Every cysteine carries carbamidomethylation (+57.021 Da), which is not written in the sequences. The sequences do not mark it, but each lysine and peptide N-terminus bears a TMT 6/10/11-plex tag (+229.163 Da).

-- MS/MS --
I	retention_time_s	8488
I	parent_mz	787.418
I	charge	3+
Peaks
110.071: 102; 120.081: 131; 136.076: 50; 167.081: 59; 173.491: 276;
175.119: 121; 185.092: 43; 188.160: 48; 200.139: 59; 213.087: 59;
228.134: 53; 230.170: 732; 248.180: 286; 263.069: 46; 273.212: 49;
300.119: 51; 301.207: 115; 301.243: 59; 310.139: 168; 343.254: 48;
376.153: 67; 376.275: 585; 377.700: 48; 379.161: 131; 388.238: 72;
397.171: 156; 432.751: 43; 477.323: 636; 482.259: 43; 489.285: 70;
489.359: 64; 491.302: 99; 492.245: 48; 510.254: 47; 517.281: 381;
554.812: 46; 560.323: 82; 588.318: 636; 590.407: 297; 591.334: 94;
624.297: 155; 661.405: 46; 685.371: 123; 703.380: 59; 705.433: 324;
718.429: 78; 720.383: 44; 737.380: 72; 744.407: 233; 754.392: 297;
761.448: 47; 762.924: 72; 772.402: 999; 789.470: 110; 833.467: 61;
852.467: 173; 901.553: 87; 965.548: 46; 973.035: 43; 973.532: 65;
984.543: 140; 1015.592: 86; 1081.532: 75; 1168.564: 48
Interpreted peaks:
- internal PS-H2O, 167.08
- internal PS, 185.09
- internal LN-CO, 200.14
- internal PD, 213.09
- internal LN, 228.13
- cleaved tag, 230.17
- internal M(ox)D, 263.07
- a1+, 273.21
- internal PDS, 300.12
- b1+, 301.21
- internal PPD, 310.14
- internal IM(ox)D, 376.15
- y1+, 376.28
- b2+, 388.24
- internal SPPD, 397.17
- y2+, 477.32
- a3+, 489.29
- internal PPDSL, 510.25
- b3+, 517.28
- a4+, 560.32
- b4+, 588.32
- y3+, 590.41
- internal PPDSLN, 624.30
- b5+, 685.37
- y4+, 705.43
- a6+, 744.41
- b6-H2O+, 754.39
- b6+, 772.40
- y5+, 852.47
- y6-CH4SO+, 901.55
- y6+, 965.55
- y7-CH4SO+, 1015.59
- b9+, 1081.53
- b10+, 1168.56
Top hit: ASEAPSPPDSLNIM(ox)DITK, 99%
Molecular formula: C96[13C]8H172N22[15N]2O35S; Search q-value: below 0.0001; Observed mass: 2359.232 Da; Residues whose order the peaks leave open: P7-D9, L11-N12

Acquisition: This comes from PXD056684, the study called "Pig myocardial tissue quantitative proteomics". Origin (species): Sus scrofa domesticus. The sample: strain: Large White; material: myocardial tissue. The digesting enzyme was trypsin. Instrument and fragmentation method: Orbitrap Fusion, HCD.